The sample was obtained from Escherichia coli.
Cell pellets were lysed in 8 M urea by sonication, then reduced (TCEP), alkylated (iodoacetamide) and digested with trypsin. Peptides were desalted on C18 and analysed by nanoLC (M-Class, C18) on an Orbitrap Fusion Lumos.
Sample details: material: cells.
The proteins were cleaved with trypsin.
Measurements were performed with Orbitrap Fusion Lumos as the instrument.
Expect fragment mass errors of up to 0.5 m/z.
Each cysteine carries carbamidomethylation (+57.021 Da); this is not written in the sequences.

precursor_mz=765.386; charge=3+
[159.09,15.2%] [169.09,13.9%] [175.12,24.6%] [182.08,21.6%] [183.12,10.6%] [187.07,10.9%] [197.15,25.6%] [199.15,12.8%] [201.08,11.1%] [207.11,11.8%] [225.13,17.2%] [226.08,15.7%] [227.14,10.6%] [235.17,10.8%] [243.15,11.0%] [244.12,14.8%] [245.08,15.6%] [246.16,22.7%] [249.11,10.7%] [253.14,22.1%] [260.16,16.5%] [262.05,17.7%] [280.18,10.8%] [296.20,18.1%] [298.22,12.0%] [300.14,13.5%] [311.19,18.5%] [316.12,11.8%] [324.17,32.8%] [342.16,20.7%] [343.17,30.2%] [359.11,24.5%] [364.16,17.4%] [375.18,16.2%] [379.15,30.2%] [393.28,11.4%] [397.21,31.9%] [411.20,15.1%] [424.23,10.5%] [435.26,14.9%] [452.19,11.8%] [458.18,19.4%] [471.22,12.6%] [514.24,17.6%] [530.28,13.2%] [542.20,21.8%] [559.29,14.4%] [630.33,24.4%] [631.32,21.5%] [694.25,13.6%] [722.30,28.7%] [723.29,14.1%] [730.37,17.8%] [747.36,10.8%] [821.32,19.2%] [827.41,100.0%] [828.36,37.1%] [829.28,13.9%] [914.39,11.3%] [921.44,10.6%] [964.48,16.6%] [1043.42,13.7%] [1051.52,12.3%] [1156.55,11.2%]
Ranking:
1. (+42.01)-ALHDENVVWHSHPVTVQQR (confidence 99%)
PTMs: acetylation on the N-terminus
Formula: C101H152N32O30
Monoisotopic mass: 2293.1352 Da
Matched intensity: 36%
Bond coverage: 11 of 18
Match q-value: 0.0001
Protein's organism: Escherichia coli
Neutral mass: 2293.136 Da
Annotated peaks: 159.09 Imm-W, 175.12 y1+, 199.15 a2+, 316.12 y5++, 364.16 b3+, 397.21 y10+++, 411.20 b7++, 530.28 y4+, 631.32 y5+, 694.25 a6+, 722.30 b6+, 723.29 b6+ isotope, 730.37 y6+, 821.32 b7+, 827.41 y7+, 828.36 y7+ isotope, 964.48 y8+, 1051.52 y9+